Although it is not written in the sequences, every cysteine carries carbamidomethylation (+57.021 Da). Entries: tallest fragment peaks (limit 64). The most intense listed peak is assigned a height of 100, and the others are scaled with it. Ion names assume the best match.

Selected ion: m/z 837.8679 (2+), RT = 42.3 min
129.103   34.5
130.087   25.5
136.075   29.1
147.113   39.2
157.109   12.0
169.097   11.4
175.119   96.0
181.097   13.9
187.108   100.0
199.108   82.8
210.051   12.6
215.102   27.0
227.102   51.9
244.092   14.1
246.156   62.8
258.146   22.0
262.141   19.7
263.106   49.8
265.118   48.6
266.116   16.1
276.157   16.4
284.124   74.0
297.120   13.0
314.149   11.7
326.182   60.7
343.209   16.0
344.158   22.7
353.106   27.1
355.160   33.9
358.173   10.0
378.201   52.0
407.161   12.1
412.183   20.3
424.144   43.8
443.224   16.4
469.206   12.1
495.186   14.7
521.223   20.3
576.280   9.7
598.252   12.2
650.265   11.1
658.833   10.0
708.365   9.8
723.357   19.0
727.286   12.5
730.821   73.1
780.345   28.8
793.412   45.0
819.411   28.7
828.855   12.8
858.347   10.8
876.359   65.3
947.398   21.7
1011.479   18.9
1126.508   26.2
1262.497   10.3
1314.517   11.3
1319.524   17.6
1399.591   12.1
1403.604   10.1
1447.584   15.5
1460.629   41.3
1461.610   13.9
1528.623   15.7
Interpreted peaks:
129.103 y1-18
130.087 y1-17
136.075 imm. Y
147.113 y1
187.108 a2
215.102 b2
258.146 y2-18
276.157 y2
730.821 y13^2+
780.345 y14^2+
828.855 parent-18^2+
1011.479 y8
1126.508 y9
1399.591 b13
1403.604 y12
1460.629 y13
1528.623 b14
Possible identities:
1. DVGGGYDAERESYEK 99%
Modified residues: none
Calculated mass: 1673.7169 Da
Cleavages seen: 7 of 14
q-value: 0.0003
Taxon: Caenorhabditis elegans
Observed mass: 1673.721 Da

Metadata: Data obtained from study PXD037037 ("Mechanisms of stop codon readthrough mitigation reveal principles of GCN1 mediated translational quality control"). Species listed for the study: Caenorhabditis elegans and Homo sapiens. Proteins were proteolysed with trypsin. The measurements used Q Exactive HF as the mass spectrometer and HCD for fragmentation.